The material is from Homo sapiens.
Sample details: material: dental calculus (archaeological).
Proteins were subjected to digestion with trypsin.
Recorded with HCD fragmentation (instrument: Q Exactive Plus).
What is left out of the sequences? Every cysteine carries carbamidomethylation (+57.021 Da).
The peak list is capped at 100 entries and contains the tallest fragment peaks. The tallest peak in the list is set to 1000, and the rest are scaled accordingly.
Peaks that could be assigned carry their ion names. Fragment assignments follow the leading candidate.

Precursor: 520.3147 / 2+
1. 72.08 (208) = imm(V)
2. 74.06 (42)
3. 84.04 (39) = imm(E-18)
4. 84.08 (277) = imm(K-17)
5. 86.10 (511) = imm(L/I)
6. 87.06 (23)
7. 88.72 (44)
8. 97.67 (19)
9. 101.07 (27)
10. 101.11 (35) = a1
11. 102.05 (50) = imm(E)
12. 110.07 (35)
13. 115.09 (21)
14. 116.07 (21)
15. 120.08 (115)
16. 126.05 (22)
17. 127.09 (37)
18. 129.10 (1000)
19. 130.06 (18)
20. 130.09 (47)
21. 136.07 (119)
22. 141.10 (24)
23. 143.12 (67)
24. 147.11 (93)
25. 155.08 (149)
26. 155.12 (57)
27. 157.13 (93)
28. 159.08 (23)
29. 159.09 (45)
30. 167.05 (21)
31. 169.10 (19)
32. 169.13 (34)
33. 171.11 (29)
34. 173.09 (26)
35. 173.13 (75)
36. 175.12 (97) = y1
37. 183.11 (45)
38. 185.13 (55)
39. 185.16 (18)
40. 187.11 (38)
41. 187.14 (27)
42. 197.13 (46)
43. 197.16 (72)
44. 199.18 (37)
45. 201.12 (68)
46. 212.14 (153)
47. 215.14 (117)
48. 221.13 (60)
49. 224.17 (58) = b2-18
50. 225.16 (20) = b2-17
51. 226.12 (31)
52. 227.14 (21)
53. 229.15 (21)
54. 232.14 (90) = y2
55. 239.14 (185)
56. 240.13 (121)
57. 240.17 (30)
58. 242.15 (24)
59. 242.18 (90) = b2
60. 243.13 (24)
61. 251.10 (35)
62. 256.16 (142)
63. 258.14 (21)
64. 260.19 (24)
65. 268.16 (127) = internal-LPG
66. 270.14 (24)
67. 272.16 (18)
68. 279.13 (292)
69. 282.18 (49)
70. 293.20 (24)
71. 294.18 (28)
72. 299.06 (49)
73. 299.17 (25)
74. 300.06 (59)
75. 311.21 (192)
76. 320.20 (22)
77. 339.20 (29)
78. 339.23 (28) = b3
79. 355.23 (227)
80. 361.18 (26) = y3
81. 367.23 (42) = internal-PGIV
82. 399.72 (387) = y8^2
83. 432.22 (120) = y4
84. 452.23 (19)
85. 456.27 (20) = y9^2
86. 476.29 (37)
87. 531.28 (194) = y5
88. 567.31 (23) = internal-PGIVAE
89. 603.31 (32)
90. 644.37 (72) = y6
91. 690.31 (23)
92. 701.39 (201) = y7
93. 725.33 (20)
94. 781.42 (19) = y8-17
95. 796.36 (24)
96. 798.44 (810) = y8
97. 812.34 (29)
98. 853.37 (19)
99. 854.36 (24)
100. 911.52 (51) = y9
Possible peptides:
#1 KLPGIVAEGR (99%)
Mods: none
Error: -3.6 ppm
Bond coverage: 9 of 9
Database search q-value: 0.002
Peptide ends: one end was not made by the enzyme
Residues the ladder does not order: none